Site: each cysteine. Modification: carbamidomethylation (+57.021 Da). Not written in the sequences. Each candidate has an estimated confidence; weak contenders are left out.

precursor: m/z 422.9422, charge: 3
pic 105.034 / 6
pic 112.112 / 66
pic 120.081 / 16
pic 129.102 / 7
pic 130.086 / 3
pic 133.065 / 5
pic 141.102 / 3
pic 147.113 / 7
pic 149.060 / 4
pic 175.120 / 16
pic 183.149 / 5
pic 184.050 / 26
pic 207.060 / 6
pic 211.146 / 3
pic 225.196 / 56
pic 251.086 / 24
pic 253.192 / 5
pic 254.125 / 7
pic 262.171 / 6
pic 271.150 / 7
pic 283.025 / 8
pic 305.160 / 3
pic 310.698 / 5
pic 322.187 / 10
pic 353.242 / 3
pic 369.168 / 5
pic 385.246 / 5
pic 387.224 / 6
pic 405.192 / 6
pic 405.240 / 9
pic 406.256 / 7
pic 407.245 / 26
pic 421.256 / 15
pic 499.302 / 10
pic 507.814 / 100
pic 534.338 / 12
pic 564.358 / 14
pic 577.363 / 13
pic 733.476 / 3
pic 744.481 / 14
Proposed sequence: [Delta:H(2)C(2)]-LINRPIIVFR (prob. 80%) / none of these (prob. 20%)
Measured neutral mass: 1265.805 Da
Peak assignments: 112.11 (a1), 120.08 (imm(F)), 175.12 (y1), 183.15 (int. PI-CO), 211.15 (int. PI), 225.20 (a2), 253.19 (b2), 262.17 (b4^2), 271.15 (int. NR), 305.16 (y2-NH3), 310.70 (b5^2), 322.19 (y2), 421.26 (y3), 499.30 (y8-NH3^2), 507.81 (y8^2), 534.34 (y4), 564.36 (y9^2), 733.48 (b6), 744.48 (y6)

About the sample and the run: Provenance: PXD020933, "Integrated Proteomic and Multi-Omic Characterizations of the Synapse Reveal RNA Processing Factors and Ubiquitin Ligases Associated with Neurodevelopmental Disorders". Species listed for the study: Homo sapiens and Mus musculus. Experimental condition: strain: hiPSC-derived induced neurons; material: induced neurons; time: 3 weeks; extract: postsynaptic density fraction. Digestion: trypsin. The instrument was Q Exactive, and the fragmentation method was HCD.